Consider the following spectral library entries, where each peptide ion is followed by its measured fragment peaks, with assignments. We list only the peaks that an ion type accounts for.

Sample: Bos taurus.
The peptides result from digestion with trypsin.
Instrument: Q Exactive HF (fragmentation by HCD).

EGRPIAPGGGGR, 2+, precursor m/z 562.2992
112.086 9 Imm-R-NH3
155.081 6 internal PG
158.092 11 y_1-NH3
175.119 40 y_1
215.116 6 y_2-NH3
232.142 11 y_2
315.174 9 a_3
326.145 6 b_3-NH3
343.172 53 b_3
483.230 10 y_6-NH3
497.780 51 y_11²⁺
500.257 39 y_6
553.295 50 precursor-H2O²⁺
571.291 25 y_7
596.353 9 a_6
624.346 20 b_6
778.413 6 b_8
781.431 100 y_9
949.485 13 b_11
Estimated confidence: 0.99